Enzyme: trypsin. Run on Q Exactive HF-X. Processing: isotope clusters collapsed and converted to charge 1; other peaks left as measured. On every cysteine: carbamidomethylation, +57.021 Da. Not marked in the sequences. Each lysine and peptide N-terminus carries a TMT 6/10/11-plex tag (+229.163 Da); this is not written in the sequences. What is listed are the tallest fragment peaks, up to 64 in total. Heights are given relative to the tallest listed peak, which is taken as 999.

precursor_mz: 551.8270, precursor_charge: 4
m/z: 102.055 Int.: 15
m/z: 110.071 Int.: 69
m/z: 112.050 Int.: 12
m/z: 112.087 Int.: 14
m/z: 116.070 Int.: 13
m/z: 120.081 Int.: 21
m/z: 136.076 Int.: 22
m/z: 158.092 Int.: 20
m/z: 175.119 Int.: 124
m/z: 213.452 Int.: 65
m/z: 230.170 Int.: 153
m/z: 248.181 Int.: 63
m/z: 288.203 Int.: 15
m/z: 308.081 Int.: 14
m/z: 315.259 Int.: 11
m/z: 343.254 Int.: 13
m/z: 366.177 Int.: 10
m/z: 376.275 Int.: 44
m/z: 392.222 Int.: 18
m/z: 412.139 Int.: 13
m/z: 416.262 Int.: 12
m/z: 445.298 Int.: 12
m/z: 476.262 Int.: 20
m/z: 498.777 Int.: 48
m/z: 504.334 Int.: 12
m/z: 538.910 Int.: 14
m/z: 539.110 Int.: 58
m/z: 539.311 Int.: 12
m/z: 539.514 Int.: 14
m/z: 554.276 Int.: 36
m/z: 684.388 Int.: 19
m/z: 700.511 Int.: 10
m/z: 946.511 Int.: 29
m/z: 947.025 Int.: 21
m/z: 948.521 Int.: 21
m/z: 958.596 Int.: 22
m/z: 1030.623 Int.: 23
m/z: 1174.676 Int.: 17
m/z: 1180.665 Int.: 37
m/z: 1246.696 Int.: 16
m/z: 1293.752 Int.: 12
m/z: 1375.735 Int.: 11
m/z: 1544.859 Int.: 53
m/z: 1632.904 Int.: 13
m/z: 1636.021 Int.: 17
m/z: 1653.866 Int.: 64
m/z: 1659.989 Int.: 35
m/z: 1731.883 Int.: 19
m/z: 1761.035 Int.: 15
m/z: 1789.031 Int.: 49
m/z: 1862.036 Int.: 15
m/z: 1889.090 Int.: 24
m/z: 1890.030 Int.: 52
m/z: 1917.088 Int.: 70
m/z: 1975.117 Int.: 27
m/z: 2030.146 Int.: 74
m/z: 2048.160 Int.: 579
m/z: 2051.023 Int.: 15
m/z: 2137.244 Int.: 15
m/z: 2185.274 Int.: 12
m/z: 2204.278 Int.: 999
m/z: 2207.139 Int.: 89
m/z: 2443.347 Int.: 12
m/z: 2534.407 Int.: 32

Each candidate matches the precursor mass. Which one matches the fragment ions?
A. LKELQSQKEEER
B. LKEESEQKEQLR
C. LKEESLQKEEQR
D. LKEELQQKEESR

B.

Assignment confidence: 99%
Peak labels: [(102.055, "immonium E"), (112.087, "immonium R-NH3"), (158.092, "y1-NH3"), (175.119, "y1"), (230.170, "cleaved tag"), (288.203, "y2"), (315.259, "a1"), (343.254, "b1"), (416.262, "y3"), (700.511, "b2"), (958.596, "b4"), (1030.623, "y6"), (1174.676, "b6"), (1246.696, "y8"), (1375.735, "y9"), (1659.989, "b8"), (1761.035, "a9"), (1789.031, "b9"), (1862.036, "y11"), (1889.090, "a10"), (1917.088, "b10"), (2204.278, "parent")]